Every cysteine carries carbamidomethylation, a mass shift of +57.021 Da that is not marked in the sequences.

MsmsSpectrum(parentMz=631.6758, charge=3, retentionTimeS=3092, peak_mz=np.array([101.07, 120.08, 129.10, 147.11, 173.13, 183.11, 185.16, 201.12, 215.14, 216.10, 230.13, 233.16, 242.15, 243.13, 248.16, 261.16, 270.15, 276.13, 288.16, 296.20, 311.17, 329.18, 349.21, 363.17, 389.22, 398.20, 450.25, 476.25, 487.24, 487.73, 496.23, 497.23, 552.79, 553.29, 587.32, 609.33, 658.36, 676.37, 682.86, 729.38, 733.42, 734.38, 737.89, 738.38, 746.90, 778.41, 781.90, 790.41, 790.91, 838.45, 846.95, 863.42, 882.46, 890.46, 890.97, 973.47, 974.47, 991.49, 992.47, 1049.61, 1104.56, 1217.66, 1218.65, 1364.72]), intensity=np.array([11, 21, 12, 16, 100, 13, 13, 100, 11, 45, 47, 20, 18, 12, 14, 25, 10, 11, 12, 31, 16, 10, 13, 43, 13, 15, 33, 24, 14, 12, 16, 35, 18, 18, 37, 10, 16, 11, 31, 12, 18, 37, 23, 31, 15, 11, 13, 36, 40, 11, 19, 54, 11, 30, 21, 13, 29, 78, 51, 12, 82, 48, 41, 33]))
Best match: ISLSQFLIQEFHTTTK, probability 99%
Modified residues: none; Theoretical neutral mass: 1892.0044 Da; Precursor error: +0.6 ppm; Explained intensity: 81%; Neutral mass: 1892.006 Da; Stretches of unproven order: none
Fragment ions: 101.07 -> imm. Q; 120.08 -> imm. F; 129.10 -> y1-18; 147.11 -> y1; 173.13 -> a2; 183.11 -> b2-18; 201.12 -> b2; 216.10 -> SQ internal; 233.16 -> FL-28 internal; 242.15 -> IQ internal; 248.16 -> y2; 261.16 -> FL internal; 270.15 -> SLS-18 internal; 276.13 -> QF internal; 288.16 -> SLS internal; 296.20 -> b3-18; 311.17 -> LSQ-18 internal; 329.18 -> LSQ internal; 349.21 -> y3; 363.17 -> SQF internal; 389.22 -> QFL internal; 450.25 -> y4; 476.25 -> LSQF internal; 487.24 -> y8-18^2; 487.73 -> y8-17^2; 552.79 -> y9^2; 553.29 -> y9^2 iso1; 587.32 -> y5; 609.33 -> y10^2; 658.36 -> b6-18; 676.37 -> b6; 682.86 -> y11^2; 734.38 -> y6; 737.89 -> y12-18^2; 738.38 -> y12-17^2; 746.90 -> y12^2; 781.90 -> y13-17^2; 790.41 -> y13^2; 790.91 -> y13^2 iso1; 838.45 -> y14-17^2; 846.95 -> y14^2; 863.42 -> y7; 890.46 -> y15^2; 973.47 -> y8-18; 974.47 -> y8-17; 991.49 -> y8; 1104.56 -> y9; 1217.66 -> y10; 1364.72 -> y11

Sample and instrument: Recorded for this sample: run type: standard. Which fragmentation method? HCD. No biological sample was used; the peptides were synthesised.